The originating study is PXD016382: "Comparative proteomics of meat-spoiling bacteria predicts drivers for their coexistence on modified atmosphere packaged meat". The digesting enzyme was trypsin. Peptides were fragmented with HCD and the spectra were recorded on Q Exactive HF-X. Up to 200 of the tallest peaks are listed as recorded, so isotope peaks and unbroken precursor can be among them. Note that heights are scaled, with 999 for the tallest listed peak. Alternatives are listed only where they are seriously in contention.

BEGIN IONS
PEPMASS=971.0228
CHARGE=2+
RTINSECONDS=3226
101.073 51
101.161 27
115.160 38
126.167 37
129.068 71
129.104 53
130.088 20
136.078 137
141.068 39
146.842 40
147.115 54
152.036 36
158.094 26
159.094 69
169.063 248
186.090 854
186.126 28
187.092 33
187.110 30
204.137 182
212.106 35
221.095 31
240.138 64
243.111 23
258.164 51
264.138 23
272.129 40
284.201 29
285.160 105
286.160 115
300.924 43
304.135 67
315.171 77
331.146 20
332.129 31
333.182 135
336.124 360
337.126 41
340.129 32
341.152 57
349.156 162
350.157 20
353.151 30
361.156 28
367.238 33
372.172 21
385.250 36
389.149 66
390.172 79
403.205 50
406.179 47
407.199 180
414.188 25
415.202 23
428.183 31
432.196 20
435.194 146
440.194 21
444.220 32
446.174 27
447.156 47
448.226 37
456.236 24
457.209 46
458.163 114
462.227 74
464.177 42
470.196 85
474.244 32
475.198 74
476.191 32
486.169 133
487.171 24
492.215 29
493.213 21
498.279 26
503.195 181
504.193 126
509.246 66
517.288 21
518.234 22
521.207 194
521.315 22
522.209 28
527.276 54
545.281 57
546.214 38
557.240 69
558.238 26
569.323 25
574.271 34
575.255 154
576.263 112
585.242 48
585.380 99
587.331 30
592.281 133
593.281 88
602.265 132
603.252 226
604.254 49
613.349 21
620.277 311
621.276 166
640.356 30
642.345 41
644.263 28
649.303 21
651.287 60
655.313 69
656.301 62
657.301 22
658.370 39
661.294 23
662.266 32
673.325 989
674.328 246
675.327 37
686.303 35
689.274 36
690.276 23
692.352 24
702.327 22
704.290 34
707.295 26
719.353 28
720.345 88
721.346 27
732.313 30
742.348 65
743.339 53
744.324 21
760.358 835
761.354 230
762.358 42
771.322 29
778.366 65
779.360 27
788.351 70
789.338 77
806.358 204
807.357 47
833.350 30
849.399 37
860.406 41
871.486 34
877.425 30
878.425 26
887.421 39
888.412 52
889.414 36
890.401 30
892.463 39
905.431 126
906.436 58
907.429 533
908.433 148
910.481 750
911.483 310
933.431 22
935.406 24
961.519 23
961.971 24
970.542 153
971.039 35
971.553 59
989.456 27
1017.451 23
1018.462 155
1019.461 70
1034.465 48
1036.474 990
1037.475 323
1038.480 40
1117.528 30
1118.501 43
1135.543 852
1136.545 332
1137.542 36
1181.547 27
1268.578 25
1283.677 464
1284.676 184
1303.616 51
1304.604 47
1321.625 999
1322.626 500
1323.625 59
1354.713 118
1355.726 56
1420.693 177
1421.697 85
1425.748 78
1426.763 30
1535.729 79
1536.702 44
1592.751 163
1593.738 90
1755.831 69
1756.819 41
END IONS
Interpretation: GIITMAAPSEVNGDSPIIR, good, 90%
Mods: none; Chemical formula: C83H141N23O28S; Share of listed intensity explained: 7%; Bond coverage: 7 of 18; Measured neutral mass: 1940.031 Da; Stretches of unproven order: G1-I3, P8-V11, N12-D14, S15-R19
Peak annotations: y1-NH3 = 158.094, b3 = 284.201, b4-H2O = 367.238, b4 = 385.250, b5-H2O = 498.279, b6-H2O = 569.323, y5 = 585.380, b6 = 587.331, b7-H2O = 640.356, y12^2 = 642.345, b7 = 658.370, y8 = 871.486, y12 = 1283.677, y12 iso1 = 1284.676, y13 = 1354.713, y13 iso1 = 1355.726, y14 = 1425.748, y14 iso1 = 1426.763
Probably mixed in: GQYGDVWVEFSPNEEGK/2 at m/z 970.95, with y1 = 147.115, b2 = 186.090, y2 = 204.137, y3 = 333.182, b3 = 349.156, b4 = 406.179, y4 = 462.227, b5 = 521.207, b6 = 620.277, y6 = 673.325, y7 = 760.358, b7 = 806.358, b8 = 905.431, y8 = 907.429, y9 = 1036.474, y10 = 1135.543, b10 = 1181.547, b11 = 1268.578, y11 = 1321.625, y12 = 1420.693, y13 = 1535.729, y14 = 1592.751